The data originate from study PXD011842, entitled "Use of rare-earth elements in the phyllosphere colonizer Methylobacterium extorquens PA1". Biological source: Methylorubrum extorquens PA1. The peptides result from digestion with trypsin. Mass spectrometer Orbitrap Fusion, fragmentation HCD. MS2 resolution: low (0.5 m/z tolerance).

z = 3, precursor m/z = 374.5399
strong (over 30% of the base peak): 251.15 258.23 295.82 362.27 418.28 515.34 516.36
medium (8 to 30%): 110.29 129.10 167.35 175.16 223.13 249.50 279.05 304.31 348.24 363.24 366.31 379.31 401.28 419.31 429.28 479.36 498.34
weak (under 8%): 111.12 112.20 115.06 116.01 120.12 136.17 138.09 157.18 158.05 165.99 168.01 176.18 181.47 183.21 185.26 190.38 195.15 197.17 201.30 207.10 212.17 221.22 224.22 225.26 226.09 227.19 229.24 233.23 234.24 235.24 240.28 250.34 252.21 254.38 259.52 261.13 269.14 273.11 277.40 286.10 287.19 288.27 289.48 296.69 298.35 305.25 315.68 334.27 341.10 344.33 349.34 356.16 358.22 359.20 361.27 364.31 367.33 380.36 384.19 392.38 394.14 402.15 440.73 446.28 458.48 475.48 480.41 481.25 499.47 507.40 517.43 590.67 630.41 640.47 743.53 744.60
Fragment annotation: imm. H at 110.29 | y1 at 175.16 | y4++ at 258.23 | y2 or b5++ at 304.31 | b3-NH3 at 362.27 | b3-NH3 M+1 at 363.24 | b3 at 379.31 | b3 M+1 at 380.36 | y3 at 418.28 | y3 M+1 at 419.31 | y4 at 515.34 | y4 M+1 at 516.36 | y5 at 630.41 | y6 at 743.53 | y6 M+1 at 744.60
Peptide candidates:
1. KIHLDPNER (confidence 99%)
Modified residues: none
Molecular formula: C48H80N16O15
Share of listed intensity explained: 41%
Bonds covered: 5 of 8
From protein: Large ribosomal subunit assembly factor BipA (typA, A0A1S1P7R4)
Location: 588-596
Precursor neutral mass: 1120.598 Da